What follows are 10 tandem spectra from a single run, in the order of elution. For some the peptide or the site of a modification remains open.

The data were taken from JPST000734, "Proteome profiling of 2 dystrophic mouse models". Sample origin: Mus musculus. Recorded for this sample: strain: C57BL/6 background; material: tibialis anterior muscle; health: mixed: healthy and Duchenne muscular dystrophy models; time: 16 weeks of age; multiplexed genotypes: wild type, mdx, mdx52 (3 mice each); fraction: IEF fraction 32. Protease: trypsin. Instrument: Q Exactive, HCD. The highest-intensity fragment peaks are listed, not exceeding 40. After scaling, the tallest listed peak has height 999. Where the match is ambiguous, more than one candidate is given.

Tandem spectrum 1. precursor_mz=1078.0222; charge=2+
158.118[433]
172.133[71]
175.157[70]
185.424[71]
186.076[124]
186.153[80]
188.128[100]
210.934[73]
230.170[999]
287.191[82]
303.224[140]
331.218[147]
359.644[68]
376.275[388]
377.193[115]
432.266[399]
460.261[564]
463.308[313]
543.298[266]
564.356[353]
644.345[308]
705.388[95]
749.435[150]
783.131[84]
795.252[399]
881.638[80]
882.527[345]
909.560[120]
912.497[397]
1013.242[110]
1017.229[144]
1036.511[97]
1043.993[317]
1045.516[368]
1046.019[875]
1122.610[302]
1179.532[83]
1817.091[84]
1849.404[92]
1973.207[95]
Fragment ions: 376.275 [y1+] | 463.308 [y2+] | 564.356 [y3+] | 749.435 [y5+] | 912.497 [y6+] | 331.218 [b1+] | 460.261 [b2+] | 543.298 [b3-CH4SO+] | 644.345 [b4-CH4SO+] | 303.224 [a1+] | 432.266 [a2+] | 1045.516 [p-CH4SO++] | 230.170 [intact tag] | 1046.019 [p-CH4SO++ isotope]
Ranking:
  (tmt)-TEM(ox)TASSSSDYGQTSK(tmt) at M+1 - fairly confident
Explained intensity: 60%; Precursor neutral mass: 2154.030 Da (M+1 peak); Stretches of unproven order: M3-D10, G12-Q13

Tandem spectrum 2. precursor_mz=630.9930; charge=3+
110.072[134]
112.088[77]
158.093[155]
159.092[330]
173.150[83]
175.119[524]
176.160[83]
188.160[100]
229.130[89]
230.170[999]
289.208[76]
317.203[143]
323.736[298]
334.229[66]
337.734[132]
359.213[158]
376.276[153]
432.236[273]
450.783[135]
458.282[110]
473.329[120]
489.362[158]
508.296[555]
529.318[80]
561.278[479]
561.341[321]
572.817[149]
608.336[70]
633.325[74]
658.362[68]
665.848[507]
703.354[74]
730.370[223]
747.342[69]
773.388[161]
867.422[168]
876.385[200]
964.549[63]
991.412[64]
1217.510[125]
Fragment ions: 175.119 [y1+] | 432.236 [y3+] | 561.278 [y4+] | 747.342 [y6+] | 876.385 [y7+] | 991.412 [y8+] | 1217.510 [y10+] | 317.203 [b1+] | 337.734 [b2++] | 450.783 [b4++] | 508.296 [b5++] | 572.817 [b6++] | 608.336 [b7++] | 665.848 [b8++] | 730.370 [b9++] | 158.093 [y1-NH3+] | 229.130 [y2-NH3+] | 289.208 [a1+] | 112.088 [immonium R-NH3] | 159.092 [immonium W] | 230.170 [intact tag]
Ranking:
  (tmt)-SK(tmt)PEDEADEWAR - confident
Explained intensity: 68%; Precursor neutral mass: 1889.957 Da; Cleavage: one end was not made by the enzyme; Stretches of unproven order: P3-E4, W10-A11

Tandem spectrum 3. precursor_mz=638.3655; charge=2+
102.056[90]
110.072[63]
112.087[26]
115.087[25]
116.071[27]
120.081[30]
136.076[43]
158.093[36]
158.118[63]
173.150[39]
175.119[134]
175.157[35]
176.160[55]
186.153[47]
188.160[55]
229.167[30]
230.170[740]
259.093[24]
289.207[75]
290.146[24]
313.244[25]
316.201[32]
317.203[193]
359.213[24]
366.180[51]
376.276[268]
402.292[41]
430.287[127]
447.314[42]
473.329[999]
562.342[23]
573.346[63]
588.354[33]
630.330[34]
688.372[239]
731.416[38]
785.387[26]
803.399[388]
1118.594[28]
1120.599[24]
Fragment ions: 376.276 [y1+] | 473.329 [y2+] | 588.354 [y3+] | 317.203 [b1+] | 430.287 [b2+] | 573.346 [b3+] | 688.372 [b4+] | 803.399 [b5+] | 785.387 [b5-H2O+] | 289.207 [a1+] | 402.292 [a2+] | 259.093 [E(me)D internal] | 230.170 [intact tag]
Ranking:
  (tmt)-SLE(me)DDPK(tmt) - fairly confident
Explained intensity: 74%; Precursor neutral mass: 1274.716 Da; Stretches of unproven order: none

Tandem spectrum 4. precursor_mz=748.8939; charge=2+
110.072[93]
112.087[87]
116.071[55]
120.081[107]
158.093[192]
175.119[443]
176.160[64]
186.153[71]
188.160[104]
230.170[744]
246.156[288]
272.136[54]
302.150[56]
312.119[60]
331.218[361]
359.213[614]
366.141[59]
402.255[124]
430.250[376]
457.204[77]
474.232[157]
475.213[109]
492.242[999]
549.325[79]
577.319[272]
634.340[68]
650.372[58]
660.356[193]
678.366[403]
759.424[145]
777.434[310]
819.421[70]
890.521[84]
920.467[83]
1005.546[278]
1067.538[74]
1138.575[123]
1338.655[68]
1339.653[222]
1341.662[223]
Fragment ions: 175.119 [y1+] | 246.156 [y2+] | 1067.538 [y7+] | 1138.575 [y8+] | 359.213 [b1+] | 430.250 [b2+] | 158.093 [y1-NH3+] | 331.218 [a1+] | 402.255 [a2+] | 112.087 [immonium R-NH3] | 230.170 [intact tag]
Ranking:
  (tmt)-EAEPAK(tmt)EAR with a calcium ion in place of two protons (+37.947 Da); the site is not settled - leaning
Precursor neutral mass: 1495.773 Da

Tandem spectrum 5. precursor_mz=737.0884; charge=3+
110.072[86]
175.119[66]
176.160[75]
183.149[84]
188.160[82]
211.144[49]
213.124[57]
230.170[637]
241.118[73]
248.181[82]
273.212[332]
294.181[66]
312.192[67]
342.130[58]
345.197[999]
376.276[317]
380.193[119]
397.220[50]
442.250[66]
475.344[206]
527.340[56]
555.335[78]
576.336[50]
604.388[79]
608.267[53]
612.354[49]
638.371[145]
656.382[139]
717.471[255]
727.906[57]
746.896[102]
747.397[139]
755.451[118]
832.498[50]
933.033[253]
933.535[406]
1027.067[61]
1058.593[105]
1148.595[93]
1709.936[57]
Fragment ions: 376.276 [y1+] | 475.344 [y2+] | 604.388 [y3+] | 717.471 [y4+] | 832.498 [y5+] | 1058.593 [y7+] | 727.906 [y10++] | 933.033 [y14++] | 345.197 [b1+] | 442.250 [b2+] | 555.335 [b3+] | 656.382 [b4+] | 755.451 [b5+] | 576.336 [b8++] | 746.896 [b11++] | 294.181 [y3-NH3++] | 638.371 [b4-H2O+] | 527.340 [a3+] | 183.149 [PI-CO internal] | 211.144 [PI internal] | 213.124 [PE(me)-CO internal] | 241.118 [PE(me) internal] | 312.192 [PIT internal] | 342.130 [PED internal] | 397.220 [PE(me)R internal] | 230.170 [intact tag] | 747.397 [b11++ isotope] | 933.535 [y14++ isotope]
Ranking:
  (tmt)-DPITVPE(me)RPEDLEVK(tmt) - leaning
  (tmt)-DPITVPER(me)PEDLEVK(tmt) - doubtful
These differ only in where the modification sits.
Precursor neutral mass: 2208.243 Da

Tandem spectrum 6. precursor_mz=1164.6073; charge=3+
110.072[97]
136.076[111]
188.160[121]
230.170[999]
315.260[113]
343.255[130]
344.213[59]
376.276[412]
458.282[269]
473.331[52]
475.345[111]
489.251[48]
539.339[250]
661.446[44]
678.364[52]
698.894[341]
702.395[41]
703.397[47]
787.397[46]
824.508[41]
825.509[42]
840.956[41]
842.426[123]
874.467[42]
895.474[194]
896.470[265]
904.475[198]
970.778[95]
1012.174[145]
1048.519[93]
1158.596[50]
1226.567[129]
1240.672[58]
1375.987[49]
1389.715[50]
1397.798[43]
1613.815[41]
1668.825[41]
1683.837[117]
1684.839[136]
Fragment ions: 376.276 [y1+] | 475.345 [y2+] | 661.446 [y4+] | 824.508 [y5+] | 1240.672 [y8+] | 698.894 [y9++] | 904.475 [y13++] | 343.255 [b1+] | 458.282 [b2+] | 678.364 [b4+] | 1683.837 [b12+] | 842.426 [b12++] | 895.474 [y13-H2O++] | 315.260 [a1+] | 1158.596 [p-NH3+++] | 136.076 [immonium Y] | 230.170 [intact tag] | 825.509 [y5+ isotope] | 1684.839 [b12+ isotope]
Ranking:
  (tmt)-IDGYIISYREEDQPADRWTEYSVVK(tmt) at M+1 - fairly confident
Explained intensity: 66%; Precursor neutral mass: 3490.800 Da (M+1 peak); Stretches of unproven order: G3-Y4, I5-D12, Q13-D16, W18-E20, S22-V23

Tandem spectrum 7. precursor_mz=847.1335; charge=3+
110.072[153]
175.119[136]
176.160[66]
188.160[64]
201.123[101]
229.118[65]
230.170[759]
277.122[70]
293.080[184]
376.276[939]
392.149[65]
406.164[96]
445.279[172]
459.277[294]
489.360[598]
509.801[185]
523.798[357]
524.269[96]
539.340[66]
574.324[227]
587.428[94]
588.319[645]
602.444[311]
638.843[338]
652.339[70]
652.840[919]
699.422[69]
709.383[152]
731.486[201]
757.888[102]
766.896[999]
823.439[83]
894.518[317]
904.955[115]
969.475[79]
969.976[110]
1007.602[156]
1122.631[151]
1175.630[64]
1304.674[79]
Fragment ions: 376.276 [y1+] | 489.360 [y2+] | 602.444 [y3+] | 894.518 [y5+] | 1007.602 [y6+] | 1122.631 [y7+] | 587.428 [b1+] | 731.486 [b3+] | 459.277 [b5++] | 523.798 [b6++] | 1175.630 [b7+] | 588.319 [b7++] | 1304.674 [b8+] | 652.840 [b8++] | 709.383 [b9++] | 766.896 [b10++] | 823.439 [b11++] | 904.955 [b12++] | 969.475 [b13++] | 757.888 [b10-H2O++] | 201.123 [ID-CO internal] | 229.118 [ID internal] | 277.122 [IM(diox) internal] | 293.080 [M(diox)E internal] | 392.149 [DIM(diox) internal] | 406.164 [IM(diox)E internal] | 230.170 [intact tag] | 969.976 [b13++ isotope]
Ranking:
  (tmt)-K(tmt)GSGEEEEIDIM(diox)ELLK(tmt) - fairly confident
Explained intensity: 83%; Precursor neutral mass: 2538.379 Da; Stretches of unproven order: G2-S3, G4-E5

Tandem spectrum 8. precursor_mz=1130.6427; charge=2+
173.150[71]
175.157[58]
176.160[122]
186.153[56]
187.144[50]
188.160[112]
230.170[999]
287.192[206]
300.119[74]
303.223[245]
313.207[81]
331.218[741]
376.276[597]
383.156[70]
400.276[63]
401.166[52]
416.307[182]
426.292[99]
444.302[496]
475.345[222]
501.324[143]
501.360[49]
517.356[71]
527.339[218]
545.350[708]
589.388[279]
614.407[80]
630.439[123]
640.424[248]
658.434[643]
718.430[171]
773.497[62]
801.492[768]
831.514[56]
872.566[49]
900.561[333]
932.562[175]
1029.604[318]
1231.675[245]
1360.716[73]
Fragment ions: 376.276 [y1+] | 475.345 [y2+] | 589.388 [y3+] | 718.430 [y4+] | 831.514 [y5+] | 932.562 [y6+] | 1231.675 [y9+] | 1360.716 [y10+] | 331.218 [b1+] | 444.302 [b2+] | 545.350 [b3+] | 658.434 [b4+] | 801.492 [b5+] | 900.561 [b6+] | 1029.604 [b7+] | 426.292 [b2-H2O+] | 527.339 [b3-H2O+] | 640.424 [b4-H2O+] | 303.223 [a1+] | 416.307 [a2+] | 517.356 [a3+] | 630.439 [a4+] | 773.497 [a5+] | 872.566 [a6+] | 300.119 [PSD internal] | 401.166 [PSDT internal] | 230.170 [intact tag]
Ranking:
  (tmt)-TITLE(me)VEPSDTIENVK(tmt) - fairly confident
Explained intensity: 88%; Precursor neutral mass: 2259.271 Da; Stretches of unproven order: P8-D10

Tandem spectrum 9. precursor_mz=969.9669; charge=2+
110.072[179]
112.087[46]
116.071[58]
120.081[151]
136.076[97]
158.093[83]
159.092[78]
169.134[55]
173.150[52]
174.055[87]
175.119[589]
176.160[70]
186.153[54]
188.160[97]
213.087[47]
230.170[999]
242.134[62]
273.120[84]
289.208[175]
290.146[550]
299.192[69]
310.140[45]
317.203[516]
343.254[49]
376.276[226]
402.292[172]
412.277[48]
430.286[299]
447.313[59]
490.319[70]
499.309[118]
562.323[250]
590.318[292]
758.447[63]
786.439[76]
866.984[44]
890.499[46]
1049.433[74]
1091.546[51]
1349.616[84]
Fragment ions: 175.119 [y1+] | 290.146 [y2+] | 1349.616 [y11+] | 317.203 [b1+] | 430.286 [b2+] | 590.318 [b3+] | 786.439 [b5+] | 1091.546 [b7+] | 158.093 [y1-NH3+] | 273.120 [y2-NH3+] | 1049.433 [y8-NH3+] | 412.277 [b2-H2O+] | 289.208 [a1+] | 402.292 [a2+] | 562.323 [a3+] | 758.447 [a5+] | 112.087 [immonium R-NH3] | 159.092 [immonium W] | 230.170 [intact tag]
Ranking:
  (tmt)-SLC(cam)PVSW(diox)VSAWDDR - leaning
  (tmt)-SLC(cam)PVSWVSAW(diox)DDR - doubtful
These differ only in where the modification sits.
Precursor neutral mass: 1937.919 Da

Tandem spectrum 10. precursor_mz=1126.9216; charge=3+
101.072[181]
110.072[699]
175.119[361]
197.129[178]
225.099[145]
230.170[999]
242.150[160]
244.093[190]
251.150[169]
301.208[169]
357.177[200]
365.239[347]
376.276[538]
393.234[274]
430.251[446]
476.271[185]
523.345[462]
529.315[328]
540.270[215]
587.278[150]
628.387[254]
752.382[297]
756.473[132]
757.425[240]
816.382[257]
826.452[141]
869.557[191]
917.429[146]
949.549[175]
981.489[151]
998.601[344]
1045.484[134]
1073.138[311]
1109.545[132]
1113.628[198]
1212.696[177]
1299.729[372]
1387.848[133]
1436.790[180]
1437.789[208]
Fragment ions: 175.119 [y1+] | 756.473 [y6+] | 869.557 [y7+] | 998.601 [y8+] | 1113.628 [y9+] | 1212.696 [y10+] | 1299.729 [y11+] | 1436.790 [y12+] | 393.234 [b1+] | 540.270 [b2+] | 816.382 [b4+] | 917.429 [b5+] | 1045.484 [b6+] | 476.271 [b2-CH4SO+] | 752.382 [b4-CH4SO+] | 981.489 [b6-CH4SO+] | 1109.545 [b7-CH4SO+] | 365.239 [a1+] | 357.177 [QLD internal] | 101.072 [immonium Q] | 110.072 [immonium H] | 230.170 [intact tag] | 1437.789 [y12+ isotope]
Ranking:
  (tmt)-YM(ox)FETQQLDQLGQLHSVDELNLLQLR at M+2 - confident
Explained intensity: 60%; Precursor neutral mass: 3377.743 Da (M+2 peak); Stretches of unproven order: F3-E4, Q7-L14, N21-L25